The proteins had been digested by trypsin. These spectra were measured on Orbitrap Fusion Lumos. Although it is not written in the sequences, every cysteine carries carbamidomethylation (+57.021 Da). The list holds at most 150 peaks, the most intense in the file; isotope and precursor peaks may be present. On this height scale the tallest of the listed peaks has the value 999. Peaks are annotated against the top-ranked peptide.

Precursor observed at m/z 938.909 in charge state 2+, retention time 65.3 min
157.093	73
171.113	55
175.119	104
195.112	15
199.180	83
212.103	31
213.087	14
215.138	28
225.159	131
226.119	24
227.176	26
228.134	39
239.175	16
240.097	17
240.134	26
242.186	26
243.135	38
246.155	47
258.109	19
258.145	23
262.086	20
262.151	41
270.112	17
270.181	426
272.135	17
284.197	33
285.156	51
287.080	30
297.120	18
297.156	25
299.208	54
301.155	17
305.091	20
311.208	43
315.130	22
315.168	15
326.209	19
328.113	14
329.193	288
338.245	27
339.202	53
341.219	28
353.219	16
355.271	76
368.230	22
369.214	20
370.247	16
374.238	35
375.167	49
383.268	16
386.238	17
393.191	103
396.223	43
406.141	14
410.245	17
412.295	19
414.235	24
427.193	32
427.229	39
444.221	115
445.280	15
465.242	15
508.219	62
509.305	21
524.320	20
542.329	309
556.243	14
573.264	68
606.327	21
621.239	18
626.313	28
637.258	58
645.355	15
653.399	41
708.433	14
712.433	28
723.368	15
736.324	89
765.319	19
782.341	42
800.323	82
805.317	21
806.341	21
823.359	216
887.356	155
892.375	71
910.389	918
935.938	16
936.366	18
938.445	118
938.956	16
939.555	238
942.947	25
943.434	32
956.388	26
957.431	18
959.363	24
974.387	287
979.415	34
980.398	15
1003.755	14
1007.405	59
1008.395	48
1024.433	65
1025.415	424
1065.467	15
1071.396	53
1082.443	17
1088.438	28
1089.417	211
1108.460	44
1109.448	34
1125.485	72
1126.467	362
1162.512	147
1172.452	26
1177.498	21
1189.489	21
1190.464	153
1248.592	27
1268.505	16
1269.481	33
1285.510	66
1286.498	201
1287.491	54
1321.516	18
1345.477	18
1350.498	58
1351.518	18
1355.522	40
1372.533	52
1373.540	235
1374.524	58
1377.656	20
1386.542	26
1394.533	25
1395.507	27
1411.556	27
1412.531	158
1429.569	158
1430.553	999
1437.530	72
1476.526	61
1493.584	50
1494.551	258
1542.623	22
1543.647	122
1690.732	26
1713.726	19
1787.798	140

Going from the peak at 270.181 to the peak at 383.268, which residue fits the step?
Gap of 113.087 observed, consistent with residue mass 113.084 for leucine or isoleucine (L/I).

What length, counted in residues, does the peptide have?
17 amino acid residues.

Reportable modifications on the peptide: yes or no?
Yes. Modification list: deamidation on N9 and oxidation on M15.

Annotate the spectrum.
1430.55	y13-64
910.39	y8-64
270.18	b3
1025.42	y9-64
1126.47	y10-64
329.19	y3-64
974.39	y8
1494.55	y13
823.36	y7-64
1089.42	y9
1286.50	y11-64
887.36	y7
1190.46	y10
444.22	y4-64
175.12	y1
393.19	y3
736.32	y6-64
800.32	y6
355.27	a4
1437.53	y12
573.26	y5-64
508.22	y4
1476.53	y13-18
1350.50	y11
637.26	y5
1287.49	y11-64 isotope
1071.40	y9-18
246.16	y2
284.20	int GLI
287.08	int GSC-18
341.22	int GLIG
242.19	a3
240.13	int IGS-18
1172.45	y10-18
956.39	y8-18
258.15	int IGS
509.31	b6-18
305.09	int GSC
383.27	b4
406.14	int GSCT

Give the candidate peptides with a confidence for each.
VGLIGSCTN(deam)SSYEDM(ox)AR (99%)

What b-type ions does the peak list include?
b3 and b4.